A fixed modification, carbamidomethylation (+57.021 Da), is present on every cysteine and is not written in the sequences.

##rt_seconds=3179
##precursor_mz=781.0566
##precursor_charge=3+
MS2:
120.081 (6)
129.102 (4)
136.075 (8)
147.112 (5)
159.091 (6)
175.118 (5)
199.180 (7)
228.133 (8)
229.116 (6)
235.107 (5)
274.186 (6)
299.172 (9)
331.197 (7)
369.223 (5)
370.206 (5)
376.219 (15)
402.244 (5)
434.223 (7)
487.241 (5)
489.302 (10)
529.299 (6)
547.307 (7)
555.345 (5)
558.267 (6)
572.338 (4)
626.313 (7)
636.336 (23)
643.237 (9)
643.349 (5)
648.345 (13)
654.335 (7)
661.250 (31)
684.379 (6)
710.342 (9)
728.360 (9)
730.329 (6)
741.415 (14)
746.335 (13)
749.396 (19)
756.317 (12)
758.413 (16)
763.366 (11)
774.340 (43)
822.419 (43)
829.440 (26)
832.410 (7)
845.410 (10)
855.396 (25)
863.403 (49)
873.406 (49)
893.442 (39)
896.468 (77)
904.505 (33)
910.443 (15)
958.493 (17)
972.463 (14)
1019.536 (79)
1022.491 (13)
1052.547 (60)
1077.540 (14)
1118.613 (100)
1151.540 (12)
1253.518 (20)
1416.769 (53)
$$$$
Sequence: W[Oxidation]GSAGADIVVESTGVFTTLDTAK [65%]
Measured neutral mass: 2340.148 Da
Fragment assignments: 120.081 -> imm F; 129.102 -> y(1)-H2O; 147.112 -> y(1); 159.091 -> imm W; 434.223 -> y(4); 529.299 -> y(5)-H2O; 547.307 -> y(5); 643.237 -> b(7)-H2O; 648.345 -> y(6); 661.250 -> b(7); 749.396 -> y(7); 756.317 -> b(8)-H2O; 774.340 -> b(8); 845.410 -> a(9); 855.396 -> b(9)-H2O; 873.406 -> b(9); 896.468 -> y(8); 972.463 -> b(10); 1052.547 -> y(10)

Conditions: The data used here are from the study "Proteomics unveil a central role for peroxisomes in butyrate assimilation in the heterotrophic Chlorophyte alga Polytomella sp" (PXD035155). The origin of the sample is Polytomella sp. SAG 198.80. Sample details: strain: SAG 198.80; material: cells; medium: HBP medium with butyrate (1 gC/L); time: exponential growth phase. Peptides were generated by digestion with trypsin. Instrument | Q Exactive HF.